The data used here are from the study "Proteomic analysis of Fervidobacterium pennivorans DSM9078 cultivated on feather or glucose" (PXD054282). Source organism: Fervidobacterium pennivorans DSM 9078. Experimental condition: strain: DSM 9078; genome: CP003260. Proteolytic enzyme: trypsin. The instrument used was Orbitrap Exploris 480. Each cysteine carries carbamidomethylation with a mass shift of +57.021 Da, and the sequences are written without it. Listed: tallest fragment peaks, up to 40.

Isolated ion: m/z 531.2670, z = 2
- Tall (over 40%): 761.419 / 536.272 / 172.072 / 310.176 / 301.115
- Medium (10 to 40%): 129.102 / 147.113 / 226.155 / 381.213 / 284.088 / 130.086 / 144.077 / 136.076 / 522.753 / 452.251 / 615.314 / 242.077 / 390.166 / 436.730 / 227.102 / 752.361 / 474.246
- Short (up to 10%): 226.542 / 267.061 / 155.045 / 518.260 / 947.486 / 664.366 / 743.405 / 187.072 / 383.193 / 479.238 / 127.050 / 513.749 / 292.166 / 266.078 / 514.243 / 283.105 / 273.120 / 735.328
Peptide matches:
  NGEPKPEYK	firm
Mods: none
Matched intensity: 91%
Order not shown by the fragments: P6-E7
Assigned peaks:
129.102 → y1-18
130.086 → y1-17
136.076 → Imm-Y
144.077 → a2
147.113 → y1
155.045 → b2-17
172.072 → b2
187.072 → int. GE
226.155 → int. PK
227.102 → int. EP
273.120 → a3
283.105 → b3-18
284.088 → b3-17
292.166 → y2-18
301.115 → b3
310.176 → y2
381.213 → y6^2+
390.166 → int. PEY
436.730 → y7-18^2+
452.251 → int. EPKP
474.246 → y8^2+
518.260 → y4-18
522.753 → precursor-17^2+
536.272 → y4
615.314 → int. PKPEY
664.366 → y5
735.328 → b7-17
743.405 → y6-18
752.361 → b7
761.419 → y6
947.486 → y8